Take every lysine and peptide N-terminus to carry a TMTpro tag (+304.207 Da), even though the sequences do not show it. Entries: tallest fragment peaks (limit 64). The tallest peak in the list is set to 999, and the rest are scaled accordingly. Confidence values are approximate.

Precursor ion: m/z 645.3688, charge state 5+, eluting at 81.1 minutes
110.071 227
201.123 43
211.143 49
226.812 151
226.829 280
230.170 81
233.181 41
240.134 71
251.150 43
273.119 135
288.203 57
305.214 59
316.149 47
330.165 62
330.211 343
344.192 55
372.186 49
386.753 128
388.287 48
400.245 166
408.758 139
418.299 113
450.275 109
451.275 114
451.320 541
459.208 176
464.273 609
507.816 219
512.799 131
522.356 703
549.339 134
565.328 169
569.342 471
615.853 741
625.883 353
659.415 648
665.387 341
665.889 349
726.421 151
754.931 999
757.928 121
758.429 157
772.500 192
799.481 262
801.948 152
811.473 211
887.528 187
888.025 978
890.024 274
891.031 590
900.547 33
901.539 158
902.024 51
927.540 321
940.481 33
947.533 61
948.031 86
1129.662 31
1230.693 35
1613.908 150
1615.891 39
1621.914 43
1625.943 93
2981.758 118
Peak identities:
754.931 b12++
615.853 y8++
522.356 y2
659.415 y3
464.273 b5++
451.320 y1
569.342 b7++
625.883 b8++
665.889 y9++ 13C
330.211 y3++
665.387 y9++
927.540 b5
799.481 b4
110.071 imm(H)
507.816 y6++
811.473 b13++
772.500 y4
459.208 internal TDIE
565.328 y7++
400.245 b4++
901.539 y5
758.429 y11++ 13C
726.421 b11++
273.119 internal SGQ
549.339 b2
512.799 b6++
386.753 y4++
757.928 y11++
451.275 y5++
418.299 b1
948.031 b16++ 13C
330.165 internal TDI
947.533 b16++
305.214 whole tag
211.143 internal PL
372.186 internal SGQV
316.149 internal VTD
201.123 internal LS
251.150 internal IH
1230.693 y8
1129.662 y7
Putative IDs:
* IMIHQPLLSGGGLSGQVTDIEIHAK: very high, 99%
PTMs: only the fixed ones
Formula: C131[13C]14H242N34[15N]4O41S
Monoisotopic mass: 3221.8091 Da
Explained intensity: 73%
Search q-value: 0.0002
Measured neutral mass: 3221.808 Da

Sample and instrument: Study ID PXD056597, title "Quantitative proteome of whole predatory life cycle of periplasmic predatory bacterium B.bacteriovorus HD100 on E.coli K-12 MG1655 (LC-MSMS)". Material from Bdellovibrio bacteriovorus HD100 was analysed. Sample details: strain: HD100 and K-12 MG1655; material: cell pellet; genotype: wild type; medium: Ca/HEPES buffer. Peptides were produced with trypsin as the protease. Spectra were acquired on Orbitrap Fusion Lumos.